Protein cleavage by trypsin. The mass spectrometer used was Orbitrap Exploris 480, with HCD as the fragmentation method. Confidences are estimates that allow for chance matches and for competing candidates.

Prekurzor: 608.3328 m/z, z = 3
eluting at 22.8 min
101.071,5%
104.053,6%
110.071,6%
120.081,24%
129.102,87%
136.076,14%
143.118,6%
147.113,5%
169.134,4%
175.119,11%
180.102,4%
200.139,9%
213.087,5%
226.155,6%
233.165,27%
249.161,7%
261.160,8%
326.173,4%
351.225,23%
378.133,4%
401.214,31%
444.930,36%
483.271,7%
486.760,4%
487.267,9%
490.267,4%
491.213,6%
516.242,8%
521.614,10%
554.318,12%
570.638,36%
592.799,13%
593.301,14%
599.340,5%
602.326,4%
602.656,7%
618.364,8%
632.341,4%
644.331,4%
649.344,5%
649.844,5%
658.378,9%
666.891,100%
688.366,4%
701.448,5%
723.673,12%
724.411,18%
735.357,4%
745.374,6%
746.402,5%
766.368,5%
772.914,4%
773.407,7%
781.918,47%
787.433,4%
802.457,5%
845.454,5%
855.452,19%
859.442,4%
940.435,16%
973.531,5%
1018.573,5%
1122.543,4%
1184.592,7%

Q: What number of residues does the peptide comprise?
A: Residues: 15.

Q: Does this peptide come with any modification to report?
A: No, there is none to report.

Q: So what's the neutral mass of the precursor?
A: M = (m/z − 1.00728) × 3 = 1821.977 Da.

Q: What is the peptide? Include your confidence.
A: LFDDPKKYDLTRVGR - high

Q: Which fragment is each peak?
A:
120.081,imm(F)
136.076,imm(Y)
175.119,y1
213.087,int DP
226.155,int PK
233.165,a2
261.160,b2
351.225,y6^2
378.133,int FDD
483.271,y12^3
490.267,y8^2
491.213,b4
521.614,y13^3
554.318,y9^2
570.638,y14^3
602.326,precursor-18^3
602.656,precursor-17^3
618.364,y10^2
632.341,int PKKYD
658.378,y11-17^2
666.891,y11^2
701.448,y6
724.411,y12^2
772.914,y13-18^2
773.407,y13-17^2
781.918,y13^2
855.452,y14^2
1122.543,b9